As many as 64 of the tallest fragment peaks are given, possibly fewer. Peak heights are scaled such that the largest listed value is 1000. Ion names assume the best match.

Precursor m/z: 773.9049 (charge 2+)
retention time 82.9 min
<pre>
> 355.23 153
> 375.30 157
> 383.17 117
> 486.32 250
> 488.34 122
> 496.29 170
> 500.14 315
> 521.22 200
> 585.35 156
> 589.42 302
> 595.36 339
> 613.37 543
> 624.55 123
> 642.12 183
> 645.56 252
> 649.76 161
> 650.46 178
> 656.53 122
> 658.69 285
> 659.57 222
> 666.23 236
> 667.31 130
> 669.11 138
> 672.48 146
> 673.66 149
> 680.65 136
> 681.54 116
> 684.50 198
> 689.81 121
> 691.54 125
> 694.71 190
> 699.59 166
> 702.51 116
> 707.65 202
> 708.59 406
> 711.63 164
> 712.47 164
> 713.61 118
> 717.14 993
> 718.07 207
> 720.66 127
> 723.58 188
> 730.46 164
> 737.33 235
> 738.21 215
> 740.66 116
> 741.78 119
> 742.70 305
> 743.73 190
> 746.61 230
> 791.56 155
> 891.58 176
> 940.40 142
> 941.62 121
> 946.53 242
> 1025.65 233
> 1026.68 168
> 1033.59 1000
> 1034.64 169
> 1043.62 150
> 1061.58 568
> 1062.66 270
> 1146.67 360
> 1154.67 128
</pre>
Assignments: 375.30 y3 +LSR, 488.34 y4 +I, 589.42 y5 +T, 946.53 y9, 1033.59 y10 +S, 1146.67 y11 +I, 383.17 b4-H2O, 496.29 b5-H2O, 940.40 b10-H2O, 1154.67 b12-H2O, 486.32 a5, 1034.64 y10 isotope
Interpretation: GETIISNDGATILSR - 99%
Calculated mass: 1545.7999 Da; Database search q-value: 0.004; Order not fixed by the main ion series: G1-I4, N7-A10, L13-R15

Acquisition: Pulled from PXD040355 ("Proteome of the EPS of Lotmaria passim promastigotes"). Proteolysis: trypsin. The instrument in this experiment was LTQ Orbitrap Velos; ions were fragmented by CID. Fragments were measured at unit resolution, so match them within 0.5 m/z.